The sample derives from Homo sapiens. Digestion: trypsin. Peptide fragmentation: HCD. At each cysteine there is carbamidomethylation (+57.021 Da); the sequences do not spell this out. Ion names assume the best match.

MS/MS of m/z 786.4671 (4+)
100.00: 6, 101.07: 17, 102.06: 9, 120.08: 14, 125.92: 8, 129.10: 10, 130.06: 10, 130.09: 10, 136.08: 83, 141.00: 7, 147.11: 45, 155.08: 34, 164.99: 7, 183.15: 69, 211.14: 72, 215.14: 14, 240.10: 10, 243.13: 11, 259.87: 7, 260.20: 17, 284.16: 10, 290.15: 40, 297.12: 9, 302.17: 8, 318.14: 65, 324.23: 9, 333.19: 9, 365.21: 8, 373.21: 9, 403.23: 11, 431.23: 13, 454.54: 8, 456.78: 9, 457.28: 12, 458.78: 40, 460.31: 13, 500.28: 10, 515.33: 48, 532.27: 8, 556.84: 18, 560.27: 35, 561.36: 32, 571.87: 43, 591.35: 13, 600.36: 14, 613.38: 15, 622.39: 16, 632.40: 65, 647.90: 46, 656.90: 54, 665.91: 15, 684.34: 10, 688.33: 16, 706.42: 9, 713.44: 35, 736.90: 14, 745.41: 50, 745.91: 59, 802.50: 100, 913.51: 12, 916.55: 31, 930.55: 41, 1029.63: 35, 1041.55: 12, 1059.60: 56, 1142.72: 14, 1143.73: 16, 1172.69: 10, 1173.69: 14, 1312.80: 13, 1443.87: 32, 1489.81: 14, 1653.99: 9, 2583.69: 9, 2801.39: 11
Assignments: 147.11 y1; 260.20 y2; 460.31 y4; 561.36 y5; 632.40 y6; 802.50 y8; 930.55 y9; 1059.60 y10; 1172.69 y11; 1489.81 y14; 745.41 y14^2+; 211.14 b2; 706.42 b6; 916.55 b8; 458.78 b8^2+; 1029.63 b9; 515.33 b9^2+; 1142.72 b10; 571.87 b10^2+; 622.39 b11^2+; 665.91 b12^2+; 1443.87 b13; 129.10 y1-H2O; 130.09 y1-NH3; 456.78 y9-H2O^2+; 736.90 y14-NH3^2+; 613.38 b11-H2O^2+; 1312.80 b12-H2O; 656.90 b12-H2O^2+; 713.44 b13-H2O^2+; 183.15 a2; 155.08 PG internal; 215.14 LT internal; 243.13 LE internal; 284.16 LTS-H2O internal; 302.17 LTS internal; 318.14 PGY internal; 324.23 PIL internal; 365.21 PLPG internal; 373.21 IATS internal; 431.23 LPGY internal; 560.27 PGYLE internal; 688.33 PGYLEQ internal; 101.07 immonium Q; 102.06 immonium E; 136.08 immonium Y; 745.91 y14^2+ 13C; 1143.73 b10 13C
Hits:
1. LPPLREPILLTSLPLPGYLEQGIATSLIK: 0.99
Mods: none; Precursor mass error: -0.8 ppm; Intensity explained: 81%; Bonds covered: 18 of 28; Source protein: Adenylate kinase 9 (AK9, Q5TCS8); Location: 1786-1814; Precursor neutral mass: 3141.839 Da